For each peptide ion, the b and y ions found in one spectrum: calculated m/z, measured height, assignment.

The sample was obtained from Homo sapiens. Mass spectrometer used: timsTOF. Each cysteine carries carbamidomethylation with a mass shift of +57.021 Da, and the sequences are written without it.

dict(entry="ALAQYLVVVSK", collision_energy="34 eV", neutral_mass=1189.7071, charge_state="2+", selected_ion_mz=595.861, masses=[256.166,333.213,384.224,432.282,531.350,644.434,660.372,807.497,935.556,1006.593], heights=[411,597,476,1000,807,508,605,887,427,419], annotation=["b3","y3","b4","y4","y5","y6","b6","y7","y8","y9"])

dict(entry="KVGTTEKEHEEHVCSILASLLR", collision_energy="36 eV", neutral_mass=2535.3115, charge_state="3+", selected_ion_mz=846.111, masses=[616.330,672.440,699.382,703.339,752.873,763.903,785.524,832.888,872.556,873.468,932.947,1025.007,1025.523,1032.587,1125.065,1126.571,1131.655,1155.081], heights=[331,169,286,84,286,1000,227,474,338,195,422,487,526,344,169,188,273,383], annotation=["b6","y6","y12++","b12++","b13++","y13++","y7","b14++","y8","b8","b16++","b18++","y17++","y9","b20++","y19++","y10","y20++"])

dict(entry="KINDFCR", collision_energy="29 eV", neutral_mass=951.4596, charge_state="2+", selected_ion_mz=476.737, masses=[242.186,471.256,482.218,597.245,618.325,711.288,824.372], heights=[417,448,158,372,98,1000,281], annotation=["b2","b4","y3","y4","b5","y5","y6"])

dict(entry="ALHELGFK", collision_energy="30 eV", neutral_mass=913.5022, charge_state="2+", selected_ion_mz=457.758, masses=[294.181,322.187,351.203,464.287,593.329,621.336,730.388], heights=[1000,584,393,708,528,686,686], annotation=["y2","b3","y3","y4","y5","b6","y6"])

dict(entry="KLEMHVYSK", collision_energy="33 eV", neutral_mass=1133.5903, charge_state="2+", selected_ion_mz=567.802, masses=[234.145,371.229,397.208,496.277,502.269,633.336,639.328,738.397,764.376,893.419,901.460,988.492,1006.503], heights=[442,594,413,500,543,638,739,551,870,920,1000,304,913], annotation=["y2","b3","y3","y4","b4","y5","b5","b6","y6","y7","b7","b8","y8"])

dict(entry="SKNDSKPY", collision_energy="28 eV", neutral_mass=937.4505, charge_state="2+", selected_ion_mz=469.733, masses=[216.134,279.134,407.229,445.204,609.288,660.331,723.331], heights=[1000,163,325,292,249,105,311], annotation=["b2","y2","y3","b4","y5","b6","y6"])